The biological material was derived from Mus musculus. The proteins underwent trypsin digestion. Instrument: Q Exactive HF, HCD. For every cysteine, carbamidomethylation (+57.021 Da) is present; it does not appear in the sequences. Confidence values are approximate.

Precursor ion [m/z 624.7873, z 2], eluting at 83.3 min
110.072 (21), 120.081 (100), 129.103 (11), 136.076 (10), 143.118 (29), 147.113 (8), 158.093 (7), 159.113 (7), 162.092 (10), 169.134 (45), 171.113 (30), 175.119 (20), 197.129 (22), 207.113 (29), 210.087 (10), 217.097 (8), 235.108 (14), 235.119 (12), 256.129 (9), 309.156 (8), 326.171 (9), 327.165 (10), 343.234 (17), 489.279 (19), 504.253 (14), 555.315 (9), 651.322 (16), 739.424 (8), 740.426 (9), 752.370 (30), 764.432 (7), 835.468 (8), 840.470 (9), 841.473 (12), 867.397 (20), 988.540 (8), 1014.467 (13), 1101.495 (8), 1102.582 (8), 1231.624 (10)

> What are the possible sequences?
1. FSFDTFSNQR, 99%

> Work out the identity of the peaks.
120.081 (imm F) | 752.370 (y6) | 207.113 (a2) | 867.397 (y7) | 175.119 (y1) | 651.322 (y5) | 504.253 (y4) | 235.108 (b2) | 1014.467 (y8) | 1101.495 (y9) | 217.097 (b2-H2O) | 158.093 (y1-NH3)

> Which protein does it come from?
Aldehyde dehydrogenase family 3 member B3 (Aldh3b3, J3QMK6), residues 430 to 439 (other genes whose proteins hold it: 1).

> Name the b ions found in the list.
b2.

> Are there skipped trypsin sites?
No missed cleavages.

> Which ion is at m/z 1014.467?
The peak at m/z 1014.467 is y8: the last 8 residues (FDTFSNQR), charge 1+.